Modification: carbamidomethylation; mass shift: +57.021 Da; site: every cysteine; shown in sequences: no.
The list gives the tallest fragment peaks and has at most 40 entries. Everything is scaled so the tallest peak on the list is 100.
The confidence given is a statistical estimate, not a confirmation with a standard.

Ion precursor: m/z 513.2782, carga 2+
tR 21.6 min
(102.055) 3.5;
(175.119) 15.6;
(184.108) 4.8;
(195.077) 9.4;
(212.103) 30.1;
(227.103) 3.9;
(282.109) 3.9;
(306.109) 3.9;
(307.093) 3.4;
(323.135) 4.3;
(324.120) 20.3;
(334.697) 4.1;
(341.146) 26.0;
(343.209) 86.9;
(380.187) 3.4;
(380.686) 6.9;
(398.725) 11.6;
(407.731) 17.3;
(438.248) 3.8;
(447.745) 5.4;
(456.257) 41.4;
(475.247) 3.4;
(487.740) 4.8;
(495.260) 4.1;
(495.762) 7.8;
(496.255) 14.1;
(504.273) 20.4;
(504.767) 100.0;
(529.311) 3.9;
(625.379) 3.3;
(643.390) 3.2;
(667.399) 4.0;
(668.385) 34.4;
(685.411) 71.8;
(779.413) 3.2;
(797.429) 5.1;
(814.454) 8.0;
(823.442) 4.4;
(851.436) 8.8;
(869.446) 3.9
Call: NPEPGTRVR 0.99
Modifications: none
Precursor error: +0.4 ppm
Bond coverage: 4 of 8
Neutral mass: 1024.542 Da
Residues the ladder does not order: P4-V8
Ion assignments:
102.055: imm E
175.119: y1
184.108: a2
195.077: b2-17
212.103: b2
227.103: int PE
323.135: b3-18
324.120: b3-17
334.697: y6-17^2+
341.146: b3
343.209: y6^2+
398.725: y7-18^2+
407.731: y7^2+
447.745: y8-17^2+
456.257: y8^2+
504.273: parent-18^2+
504.767: parent-17^2+
667.399: y6-18
668.385: y6-17
685.411: y6
797.429: y7-17
814.454: y7
823.442: a8
851.436: b8

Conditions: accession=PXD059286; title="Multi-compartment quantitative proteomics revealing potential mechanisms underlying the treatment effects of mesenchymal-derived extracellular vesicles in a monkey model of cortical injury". This one is from Macaca mulatta. Sample details: material: depleted plasma; health: cortical injury of primary motor cortex; time: 14 days after injury (before second infusion). Digest: trypsin. The mass spectrometer used was Orbitrap Fusion Lumos, with HCD as the fragmentation method.